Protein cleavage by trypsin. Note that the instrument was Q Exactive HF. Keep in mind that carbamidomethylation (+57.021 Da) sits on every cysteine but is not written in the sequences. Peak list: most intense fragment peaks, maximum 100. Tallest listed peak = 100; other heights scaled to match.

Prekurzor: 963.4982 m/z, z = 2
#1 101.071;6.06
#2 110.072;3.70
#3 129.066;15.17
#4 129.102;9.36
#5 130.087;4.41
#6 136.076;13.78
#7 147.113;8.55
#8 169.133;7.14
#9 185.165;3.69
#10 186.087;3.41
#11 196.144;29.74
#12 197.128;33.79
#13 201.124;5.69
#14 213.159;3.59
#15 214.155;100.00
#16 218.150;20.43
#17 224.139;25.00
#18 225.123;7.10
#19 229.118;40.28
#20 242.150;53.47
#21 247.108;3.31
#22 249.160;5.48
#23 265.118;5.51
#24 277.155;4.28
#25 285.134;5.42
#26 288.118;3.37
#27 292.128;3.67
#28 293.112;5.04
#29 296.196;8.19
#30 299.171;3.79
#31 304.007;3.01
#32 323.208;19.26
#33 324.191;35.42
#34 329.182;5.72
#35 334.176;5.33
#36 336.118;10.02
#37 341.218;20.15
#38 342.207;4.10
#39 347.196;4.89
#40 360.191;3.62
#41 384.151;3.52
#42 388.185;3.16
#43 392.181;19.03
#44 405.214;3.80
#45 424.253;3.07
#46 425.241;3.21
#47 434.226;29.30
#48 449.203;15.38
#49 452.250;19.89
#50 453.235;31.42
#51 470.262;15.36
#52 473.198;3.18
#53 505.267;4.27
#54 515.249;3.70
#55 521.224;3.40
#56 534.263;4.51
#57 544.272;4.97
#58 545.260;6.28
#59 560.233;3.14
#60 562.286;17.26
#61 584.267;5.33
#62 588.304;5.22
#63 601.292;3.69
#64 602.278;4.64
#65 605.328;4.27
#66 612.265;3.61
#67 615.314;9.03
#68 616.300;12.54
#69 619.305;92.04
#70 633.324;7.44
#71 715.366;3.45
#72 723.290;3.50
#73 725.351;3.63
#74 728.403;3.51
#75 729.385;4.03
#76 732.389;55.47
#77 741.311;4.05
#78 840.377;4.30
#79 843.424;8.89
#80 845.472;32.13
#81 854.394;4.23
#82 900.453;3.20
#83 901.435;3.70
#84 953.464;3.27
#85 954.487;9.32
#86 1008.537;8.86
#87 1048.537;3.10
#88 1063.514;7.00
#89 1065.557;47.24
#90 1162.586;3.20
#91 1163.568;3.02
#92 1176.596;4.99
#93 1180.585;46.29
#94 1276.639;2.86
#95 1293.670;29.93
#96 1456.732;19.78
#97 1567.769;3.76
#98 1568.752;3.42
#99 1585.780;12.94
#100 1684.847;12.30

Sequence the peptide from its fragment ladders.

Neutral precursor mass: 1924.982 Da, from m/z 963.4982 at charge 2+.

For the y series, read from the C-terminus and start from water plus a proton (19.018):
y1 147.113: +128.095 = K
y2 218.150: +71.037 = A
y3 347.196: +129.046 = E
y4 434.226: +87.030 = S
y5 562.286: +128.060 = Q
y6 619.305: +57.019 = G
y7 732.389: +113.084 = L/I
y8 845.472: +113.083 = L/I
y9 1008.537: +163.065 = Y
y10 1065.557: +57.020 = G
y11 1180.585: +115.028 = D
y12 1293.670: +113.085 = L/I
y13 1456.732: +163.062 = Y
y14 1585.780: +129.048 = E
y15 1684.847: +99.067 = V
Remainder from the last y ion to MH+: 241.14 = a gap that could be L/I + Q

b series from the N-terminal end, starting value H+ (1.007):
b2 242.150: +241.143 = a gap that could be L/I + Q
b3 341.218: +99.068 = V
b4 470.262: +129.044 = E
b5 633.324: +163.062 = Y

Together the steps give <gap 241.143>VEYLDGYLLGQSEAK, with each open stretch written as its mass. Each L may be isoleucine.

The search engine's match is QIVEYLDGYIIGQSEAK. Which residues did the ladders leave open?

241.143: QI, 241.143 by calculation
Peptide mass: 1924.978 Da (calculated).

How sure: 0.99
Interpreted peaks: 214.16 (a2); 619.31 (y6); 732.39 (y7); 242.15 (b2); 1065.56 (y10); 1180.59 (y11); 229.12 (internal VE); 324.19 (b3-NH3); 845.47 (y8); 453.24 (b4-NH3); 1293.67 (y12); 434.23 (y4); 224.14 (b2-H2O); 218.15 (y2); 341.22 (b3); 452.25 (b4-H2O); 1456.73 (y13); 323.21 (b3-H2O); 392.18 (internal VEY); 562.29 (y5); 449.20 (internal YLDG); 470.26 (b4); 136.08 (immonium Y); 1585.78 (y14); 616.30 (b5-NH3); 1684.85 (y15); 336.12 (internal DGY); 129.10 (y1-H2O); 954.49 (precursor-H2O++); 615.31 (b5-H2O); 843.42 (b7-H2O); 1008.54 (y9); 147.11 (y1); 633.32 (b5); 225.12 (b2-NH3); 1063.51 (b9-H2O); 545.26 (y5-NH3); 101.07 (a1); 329.18 (y3-H2O); 201.12 (y2-NH3); 265.12 (internal EY-CO); 249.16 (internal YL-CO); 334.18 (internal GYI); 293.11 (internal EY); 1176.60 (b10-H2O); 544.27 (y5-H2O); 347.20 (y3); 602.28 (y6-NH3); 130.09 (y1-NH3); 277.16 (internal YL); 505.27 (internal IVEY); 605.33 (a5); 729.39 (b6-NH3); 299.17 (internal IGQ); 1567.77 (y14-H2O); 901.44 (b8-NH3); 185.17 (internal IV-CO); 601.29 (y6-H2O); 213.16 (internal IV); 728.40 (b6-H2O); 715.37 (y7-NH3); 1568.75 (y14-NH3); 186.09 (internal GQ); 521.22 (internal EYLD); 288.12 (internal SEA); 900.45 (b8-H2O); 1048.54 (y10-NH3); 1163.57 (y11-NH3); 1276.64 (y12-NH3)